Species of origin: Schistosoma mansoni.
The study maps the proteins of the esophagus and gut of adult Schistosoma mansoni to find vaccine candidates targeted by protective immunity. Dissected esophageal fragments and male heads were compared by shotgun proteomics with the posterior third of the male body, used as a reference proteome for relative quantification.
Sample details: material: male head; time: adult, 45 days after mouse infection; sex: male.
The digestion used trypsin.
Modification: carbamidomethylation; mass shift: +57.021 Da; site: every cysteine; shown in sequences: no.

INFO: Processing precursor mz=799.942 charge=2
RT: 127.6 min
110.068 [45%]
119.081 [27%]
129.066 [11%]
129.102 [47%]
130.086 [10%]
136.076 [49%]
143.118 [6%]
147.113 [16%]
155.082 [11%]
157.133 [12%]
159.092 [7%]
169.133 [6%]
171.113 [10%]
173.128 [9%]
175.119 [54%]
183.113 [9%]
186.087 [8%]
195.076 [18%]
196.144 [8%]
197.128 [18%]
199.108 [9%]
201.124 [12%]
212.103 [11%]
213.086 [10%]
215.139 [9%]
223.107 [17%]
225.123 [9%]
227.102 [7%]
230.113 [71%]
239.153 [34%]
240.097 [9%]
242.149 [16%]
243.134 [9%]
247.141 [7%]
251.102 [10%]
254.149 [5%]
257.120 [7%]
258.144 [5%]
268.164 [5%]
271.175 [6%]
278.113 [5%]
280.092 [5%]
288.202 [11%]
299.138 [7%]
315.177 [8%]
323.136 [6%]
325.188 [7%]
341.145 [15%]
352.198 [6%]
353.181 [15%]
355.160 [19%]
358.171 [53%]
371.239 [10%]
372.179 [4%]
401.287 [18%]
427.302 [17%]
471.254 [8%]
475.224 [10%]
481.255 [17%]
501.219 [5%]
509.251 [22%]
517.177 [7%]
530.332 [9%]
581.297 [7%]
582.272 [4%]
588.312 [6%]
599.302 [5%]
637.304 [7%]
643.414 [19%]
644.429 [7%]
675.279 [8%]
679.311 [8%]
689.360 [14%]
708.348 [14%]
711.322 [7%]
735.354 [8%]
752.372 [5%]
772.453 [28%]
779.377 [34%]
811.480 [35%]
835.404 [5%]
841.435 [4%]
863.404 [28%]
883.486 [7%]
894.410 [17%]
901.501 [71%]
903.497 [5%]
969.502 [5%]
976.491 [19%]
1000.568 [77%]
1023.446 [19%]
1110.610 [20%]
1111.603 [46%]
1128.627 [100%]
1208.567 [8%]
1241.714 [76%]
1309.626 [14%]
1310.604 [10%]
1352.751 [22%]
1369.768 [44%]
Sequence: TQQIQVEELEILR (prob. 99%)
PTMs: none; Molecular formula: C69H119N19O24; From protein: Putative flotillin-1 (A0A3Q0KCQ0); Residues: 265-277; Order not fixed by the main ion series: T1-Q2
Peak identities:
ion	m/z
y9	1128.627
y8	1000.568
y10	1241.714
b2	230.113
y7	901.501
y1	175.119
b3	358.171
y9-NH3	1111.603
y11	1369.768
y6	772.453
y11-NH3	1352.751
y9-H2O	1110.610
y5	643.414
y3	401.287
internal-QI	242.149
b3-NH3	341.145
y2	288.202
b2-H2O	212.103
b2-NH3	213.086
internal-EL-H2O	225.123
internal-EL-CO	215.139
internal-EL	243.134
y4	530.332
b4	471.254
y7-H2O	883.486
b5-H2O	581.297
y2-NH3	271.175
internal-EELE	501.219
internal-EEL	372.179